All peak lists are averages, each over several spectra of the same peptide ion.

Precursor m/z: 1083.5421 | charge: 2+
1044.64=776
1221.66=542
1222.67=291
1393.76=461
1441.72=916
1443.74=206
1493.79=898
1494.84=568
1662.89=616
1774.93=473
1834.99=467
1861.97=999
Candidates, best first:
  (itraq8)-SLGYGYVNYATPQDASR (0.90)
PTMs: an iTRAQ 8-plex tag on the N-terminus | Monoisotopic mass: 2165.0696 Da | Bond coverage: 5 of 16 | Protein match: Polyadenylate-binding protein 8 (PAB8, Q9FXA2) | Protein positions: 85-101 | Protein's organism: Arabidopsis thaliana | Order not fixed by the main ion series: L2-Y4, G5-Y6, N8-T11, P12-R17
Fragment assignments: 1221.66 (y11); 1441.72 (y13); 1774.93 (y16); 1044.64 (b7); 1493.79 (b11); 1222.67 (y11 M+1); 1494.84 (b11 M+1)

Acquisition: The sample was taken from Arabidopsis thaliana. MS2 fragmentation method: CID. Low-resolution MS/MS; allow 0.5 m/z on fragment masses.